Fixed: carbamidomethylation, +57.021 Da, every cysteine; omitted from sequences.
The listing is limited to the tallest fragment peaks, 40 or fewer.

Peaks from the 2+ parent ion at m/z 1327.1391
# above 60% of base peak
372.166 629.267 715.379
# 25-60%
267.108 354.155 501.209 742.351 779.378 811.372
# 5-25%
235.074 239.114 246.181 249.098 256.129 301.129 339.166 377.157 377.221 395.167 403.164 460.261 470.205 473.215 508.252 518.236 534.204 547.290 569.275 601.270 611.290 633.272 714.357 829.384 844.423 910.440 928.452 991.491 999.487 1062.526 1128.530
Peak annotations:
y2	246.18
y3	377.22
y5	611.29
y7	779.38
b3	372.17
b4	501.21
b5	629.27
b6	742.35
b7	829.38
b8	928.45
b9	999.49
b10	1128.53
y4-CH4SO	460.26
y5-CH4SO	547.29
y7-CH4SO	715.38
y8-CH4SO	844.42
y9-CH4SO	991.49
y10-CH4SO	1062.53
b3-H2O	354.16
b7-H2O	811.37
b8-H2O	910.44
a4	473.22
a5	601.27
a6	714.36
int SM[+15.9949]	235.07
int HE-CO	239.11
int HE-H2O	249.10
int PAS	256.13
int HE	267.11
int YH	301.13
int HEQ-H2O	377.16
int HEQ	395.17
int PASM[+15.9949]	403.16
int HEQL	508.25
int PASM[+15.9949]M	534.20
int PASM[+15.9949]MV	633.27
Top hit: AYHEQLSVAEITNAAFEPASM[+15.9949]MVK (good); AYHEQLSVAEITNAAFEPASMM[+15.9949]VK (speculative)
The doubt is over which residue is modified.
Modified residues: oxidation on M21
Calculated mass: 2652.2564 Da
Precursor error: +2.7 ppm
Share of listed intensity explained: 93%
Precursor neutral mass: 2652.264 Da

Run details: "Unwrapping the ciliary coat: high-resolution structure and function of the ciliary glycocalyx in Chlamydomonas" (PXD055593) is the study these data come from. Derived from Chlamydomonas reinhardtii. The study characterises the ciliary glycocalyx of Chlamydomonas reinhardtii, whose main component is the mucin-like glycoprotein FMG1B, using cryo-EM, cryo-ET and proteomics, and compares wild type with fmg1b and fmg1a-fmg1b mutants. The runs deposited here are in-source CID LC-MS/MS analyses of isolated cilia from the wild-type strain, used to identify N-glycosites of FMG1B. The sample: strain: M32; genotype: wild type; material: isolated cilia. The protein sample was treated with trypsin for digestion. For these measurements the instrument was Q Exactive HF and fragmentation was done by HCD.